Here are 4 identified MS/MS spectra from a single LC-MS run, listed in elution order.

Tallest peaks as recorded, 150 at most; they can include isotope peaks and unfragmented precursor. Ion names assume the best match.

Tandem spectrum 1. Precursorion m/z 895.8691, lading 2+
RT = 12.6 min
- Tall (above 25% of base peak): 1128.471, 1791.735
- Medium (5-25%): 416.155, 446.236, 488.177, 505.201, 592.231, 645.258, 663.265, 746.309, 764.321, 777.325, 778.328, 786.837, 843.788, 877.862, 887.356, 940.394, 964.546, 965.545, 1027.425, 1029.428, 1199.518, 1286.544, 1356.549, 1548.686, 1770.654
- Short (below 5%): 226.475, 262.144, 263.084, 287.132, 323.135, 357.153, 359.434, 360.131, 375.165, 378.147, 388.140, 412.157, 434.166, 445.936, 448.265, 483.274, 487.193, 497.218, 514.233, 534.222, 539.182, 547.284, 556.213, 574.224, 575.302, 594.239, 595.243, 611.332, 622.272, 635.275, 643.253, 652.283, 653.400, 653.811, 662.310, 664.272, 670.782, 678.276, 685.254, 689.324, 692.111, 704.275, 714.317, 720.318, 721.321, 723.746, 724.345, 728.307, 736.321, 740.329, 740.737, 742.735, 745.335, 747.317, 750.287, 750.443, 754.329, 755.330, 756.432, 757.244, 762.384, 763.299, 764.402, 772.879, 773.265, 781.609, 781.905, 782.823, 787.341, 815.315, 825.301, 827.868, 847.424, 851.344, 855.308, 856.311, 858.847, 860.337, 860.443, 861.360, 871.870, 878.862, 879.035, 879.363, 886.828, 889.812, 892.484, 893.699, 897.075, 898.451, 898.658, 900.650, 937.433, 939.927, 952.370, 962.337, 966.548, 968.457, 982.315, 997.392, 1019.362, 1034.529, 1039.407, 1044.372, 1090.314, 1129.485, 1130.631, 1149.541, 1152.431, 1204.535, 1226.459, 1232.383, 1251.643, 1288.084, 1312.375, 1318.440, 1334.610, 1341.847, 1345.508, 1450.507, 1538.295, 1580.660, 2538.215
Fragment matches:
262.144,y(2)
287.132,int(SQA)
416.155,b(4)-H2O
434.166,b(4)
446.236,y(4)
487.193,b(5)-H2O
488.177,b(5)-NH3
505.201,b(5)
547.284,y(5)
574.224,b(6)-H2O
592.231,b(6)
635.275,y(12)-NH3^2+
645.258,b(7)-H2O
662.310,y(6)
663.265,b(7)
664.272,b(7) iso1
670.782,y(13)-NH3^2+
736.321,a(8)
746.309,b(8)-H2O
747.317,b(8)-H2O iso1
764.321,b(8)
777.325,y(7)
778.328,y(7) iso1
786.837,y(15)^2+
787.341,y(15)^2+ iso1
851.344,b(9)
887.356,parent-NH3^2+
940.394,y(8)
997.392,b(10)-NH3
1027.425,y(9)
1128.471,y(10)
1199.518,y(11)
1226.459,b(12)-H2O
1286.544,y(12)
1345.508,b(13)
Assignment: SMSQASATSYDDTPSSR (prob. 0.99)
Source protein: Uncharacterized protein (PDIGIT_LOCUS3561, A0A9W4U7M5)
Residues: 183-199
Residues the ladder does not order: S1-M2, S3-Q4, P14-S15, S16-R17

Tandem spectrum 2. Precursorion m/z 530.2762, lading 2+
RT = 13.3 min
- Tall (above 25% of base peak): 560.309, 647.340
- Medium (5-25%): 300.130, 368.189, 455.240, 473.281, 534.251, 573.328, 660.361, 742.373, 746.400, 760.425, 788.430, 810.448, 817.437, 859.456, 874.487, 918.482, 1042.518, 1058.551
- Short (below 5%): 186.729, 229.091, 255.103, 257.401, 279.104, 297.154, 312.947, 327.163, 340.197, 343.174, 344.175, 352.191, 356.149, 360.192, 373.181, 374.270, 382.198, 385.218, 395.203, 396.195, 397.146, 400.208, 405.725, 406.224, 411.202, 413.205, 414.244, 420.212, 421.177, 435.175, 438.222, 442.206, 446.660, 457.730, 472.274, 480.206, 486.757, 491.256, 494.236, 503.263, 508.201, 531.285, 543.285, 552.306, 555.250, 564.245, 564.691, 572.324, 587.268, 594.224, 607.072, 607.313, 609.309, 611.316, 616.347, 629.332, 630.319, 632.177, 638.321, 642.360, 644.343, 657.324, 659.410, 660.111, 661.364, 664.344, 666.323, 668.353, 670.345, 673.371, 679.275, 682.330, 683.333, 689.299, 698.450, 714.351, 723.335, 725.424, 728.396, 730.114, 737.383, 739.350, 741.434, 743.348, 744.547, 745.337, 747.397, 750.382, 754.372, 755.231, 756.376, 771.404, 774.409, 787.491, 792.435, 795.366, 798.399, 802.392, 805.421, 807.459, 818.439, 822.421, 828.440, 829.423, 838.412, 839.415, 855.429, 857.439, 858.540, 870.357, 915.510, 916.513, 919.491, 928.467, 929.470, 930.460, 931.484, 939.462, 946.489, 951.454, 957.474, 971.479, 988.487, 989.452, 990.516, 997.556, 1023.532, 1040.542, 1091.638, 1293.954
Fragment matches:
229.091,int(GGN)
300.130,b(4)
343.174,y(3)-NH3
344.175,y(3)-NH3 iso1
360.192,y(3)
385.218,a(5)
395.203,b(5)-H2O
396.195,b(5)-NH3
413.205,b(5)
457.730,y(9)-NH3^2+
473.281,y(4)
543.285,y(5)-NH3
560.309,y(5)
587.268,b(7)
629.332,y(6)-H2O
630.319,y(6)-NH3
647.340,y(6)
754.372,b(9)-NH3
760.425,y(7)
771.404,b(9)
857.439,y(8)-NH3
874.487,y(8)
931.484,y(9)
971.479,y(10)-NH3
Assignment: AGGNLSSLANR (prob. 0.99)
Source protein: UspA domain-containing protein (PDIGIT_LOCUS3795, A0A9W4U7J7)
Residues: 220-230
Residues the ladder does not order: A1-G2, N10-R11

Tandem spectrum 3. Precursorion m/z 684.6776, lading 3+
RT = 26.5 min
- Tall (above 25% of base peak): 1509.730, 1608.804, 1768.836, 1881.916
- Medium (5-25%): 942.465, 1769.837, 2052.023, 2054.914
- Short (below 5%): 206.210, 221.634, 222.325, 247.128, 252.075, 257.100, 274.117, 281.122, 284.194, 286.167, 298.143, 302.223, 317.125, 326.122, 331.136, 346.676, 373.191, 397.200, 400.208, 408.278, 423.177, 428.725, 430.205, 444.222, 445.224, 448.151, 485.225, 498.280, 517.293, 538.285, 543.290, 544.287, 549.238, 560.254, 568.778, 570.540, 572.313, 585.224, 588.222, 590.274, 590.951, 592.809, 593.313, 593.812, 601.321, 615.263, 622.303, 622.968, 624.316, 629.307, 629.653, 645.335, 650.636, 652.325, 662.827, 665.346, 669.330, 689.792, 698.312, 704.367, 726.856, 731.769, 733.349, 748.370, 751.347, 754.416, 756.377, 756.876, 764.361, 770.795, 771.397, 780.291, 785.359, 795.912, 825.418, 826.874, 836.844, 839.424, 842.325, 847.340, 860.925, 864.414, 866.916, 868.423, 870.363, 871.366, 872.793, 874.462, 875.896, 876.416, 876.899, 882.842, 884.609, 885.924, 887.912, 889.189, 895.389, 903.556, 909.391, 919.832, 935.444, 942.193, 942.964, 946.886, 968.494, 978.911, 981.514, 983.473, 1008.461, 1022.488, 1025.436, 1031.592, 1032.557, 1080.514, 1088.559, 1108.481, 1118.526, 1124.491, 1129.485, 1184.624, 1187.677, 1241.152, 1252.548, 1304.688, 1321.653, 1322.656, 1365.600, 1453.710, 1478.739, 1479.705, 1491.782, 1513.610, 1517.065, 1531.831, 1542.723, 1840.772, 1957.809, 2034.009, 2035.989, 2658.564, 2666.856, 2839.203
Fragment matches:
274.117,int(IC[+57.0215])
284.194,b(3)
317.125,int(C[+57.0215]VG)
423.177,int(GMHP)
428.725,y(8)-H2O^2+
430.205,int(IC[+57.0215]VG)
444.222,b(4)
445.224,b(4) iso1
517.293,y(5)
543.290,b(5)
592.809,y(12)^2+
652.325,y(13)-H2O^2+
726.856,y(14)^2+
795.912,y(16)-H2O^2+
868.423,b(8)
874.462,y(8)
876.416,y(17)-NH3^2+
1022.488,b(10)
1184.624,y(12)
1321.653,y(13)
1322.656,y(13) iso1
1509.730,y(15)
1608.804,y(16)
1768.836,y(17)
1769.837,y(17) iso1
1881.916,y(18)
2052.023,parent
Assignment: GIIC[+57.0215]VGMHPGGVQTQIAEGK (prob. 0.90)
Source protein: Uncharacterized protein (PDIGIT_LOCUS15170, A0A9W4UV03)
Residues: 298-317
Residues the ladder does not order: G1-I2, P9-G10, G11-V12, Q13-Q15, I16-K20

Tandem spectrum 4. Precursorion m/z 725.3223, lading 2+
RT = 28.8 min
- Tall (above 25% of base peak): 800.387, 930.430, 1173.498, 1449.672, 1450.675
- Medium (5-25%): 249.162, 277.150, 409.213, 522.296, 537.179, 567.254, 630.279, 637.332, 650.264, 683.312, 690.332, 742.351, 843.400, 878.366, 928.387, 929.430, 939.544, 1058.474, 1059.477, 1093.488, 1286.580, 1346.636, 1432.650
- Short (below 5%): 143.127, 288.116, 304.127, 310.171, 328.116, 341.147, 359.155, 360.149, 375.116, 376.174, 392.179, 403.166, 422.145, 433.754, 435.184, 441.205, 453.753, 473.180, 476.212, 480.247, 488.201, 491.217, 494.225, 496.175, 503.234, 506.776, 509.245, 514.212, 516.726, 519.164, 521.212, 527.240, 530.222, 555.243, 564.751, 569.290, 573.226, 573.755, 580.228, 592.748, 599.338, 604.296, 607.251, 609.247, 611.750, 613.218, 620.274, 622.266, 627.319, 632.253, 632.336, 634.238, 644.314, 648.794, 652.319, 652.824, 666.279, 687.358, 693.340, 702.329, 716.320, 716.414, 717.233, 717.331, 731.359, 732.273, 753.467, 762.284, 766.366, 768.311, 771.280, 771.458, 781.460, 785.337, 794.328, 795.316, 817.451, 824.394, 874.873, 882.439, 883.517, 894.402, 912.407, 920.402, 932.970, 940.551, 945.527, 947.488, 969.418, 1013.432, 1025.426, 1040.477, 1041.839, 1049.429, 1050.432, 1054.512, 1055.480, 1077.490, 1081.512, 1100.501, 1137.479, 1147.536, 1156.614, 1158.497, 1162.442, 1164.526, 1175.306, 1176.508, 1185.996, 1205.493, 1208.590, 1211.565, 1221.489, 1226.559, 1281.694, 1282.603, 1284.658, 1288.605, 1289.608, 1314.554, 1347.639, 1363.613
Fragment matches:
249.162,a(2)
277.150,b(2)
392.179,b(3)
409.213,y(3)
521.212,b(4)
522.296,y(4)
537.179,int(DEEY)
555.243,int(YDLY)
622.266,a(5)
632.253,b(5)-H2O
637.332,y(5)
650.264,b(5)
716.320,parent-H2O^2+
795.316,b(6)-H2O
800.387,y(6)
912.407,y(7)-NH3
929.430,y(7)
1040.477,y(8)-H2O
1058.474,y(8)
1059.477,y(8) iso1
1173.498,y(9)
1286.580,y(10)
Assignment: YLDEEYDLYAR (prob. 0.99)
Source protein: Glycerol-3-phosphate dehydrogenase (PDIGIT_LOCUS11797, A0A9W4UMG5)
Residues: 682-692
Residues the ladder does not order: Y9-R11

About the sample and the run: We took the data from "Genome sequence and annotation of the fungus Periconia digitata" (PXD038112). Origin (species): Periconia digitata. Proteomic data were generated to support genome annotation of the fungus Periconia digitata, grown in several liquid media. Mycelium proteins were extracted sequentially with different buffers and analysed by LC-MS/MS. Recorded for this sample: strain: Y3 (CNCM I-4278); material: mycelium. Digest: trypsin. For these measurements the instrument was timsTOF Pro.